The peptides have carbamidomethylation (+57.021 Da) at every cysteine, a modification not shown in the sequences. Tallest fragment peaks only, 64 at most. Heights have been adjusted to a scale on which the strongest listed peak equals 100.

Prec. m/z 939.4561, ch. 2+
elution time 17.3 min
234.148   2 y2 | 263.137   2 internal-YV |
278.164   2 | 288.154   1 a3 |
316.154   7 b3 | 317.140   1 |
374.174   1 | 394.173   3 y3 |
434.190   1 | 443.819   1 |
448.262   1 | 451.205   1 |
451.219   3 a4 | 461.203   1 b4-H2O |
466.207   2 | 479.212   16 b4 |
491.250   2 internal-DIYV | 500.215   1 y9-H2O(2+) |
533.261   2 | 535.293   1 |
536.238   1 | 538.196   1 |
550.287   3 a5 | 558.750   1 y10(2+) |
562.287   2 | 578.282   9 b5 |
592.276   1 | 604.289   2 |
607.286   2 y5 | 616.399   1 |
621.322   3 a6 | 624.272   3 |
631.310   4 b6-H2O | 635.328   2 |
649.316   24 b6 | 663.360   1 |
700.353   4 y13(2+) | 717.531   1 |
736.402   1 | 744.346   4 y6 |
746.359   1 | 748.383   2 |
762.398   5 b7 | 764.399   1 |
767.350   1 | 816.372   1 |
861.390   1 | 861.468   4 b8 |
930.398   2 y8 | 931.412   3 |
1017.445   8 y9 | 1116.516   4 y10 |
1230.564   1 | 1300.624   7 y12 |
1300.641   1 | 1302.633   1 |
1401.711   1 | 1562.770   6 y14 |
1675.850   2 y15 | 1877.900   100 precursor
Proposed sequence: SDIYVAIVSDAHNVCSK [secure]
Modified residues: only the fixed ones; Chemical formula: C80H128N22O28S; Theoretical neutral mass: 1876.8989 Da; Precursor error: -0.7 ppm; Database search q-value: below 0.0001

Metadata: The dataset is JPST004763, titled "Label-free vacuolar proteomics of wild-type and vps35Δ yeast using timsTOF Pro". This one is from Saccharomyces cerevisiae. Isolated vacuoles digested with the iST kit; label-free DDA-PASEF on a timsTOF Pro; searched against UniProt yeast with PEAKS Studio X at 1% FDR. Sample conditions: strain: BY4741; material: isolated vacuoles; genotype: vps35 deletion; time: stationary phase. The peptides result from digestion with trypsin. The measurements were made on timsTOF Pro.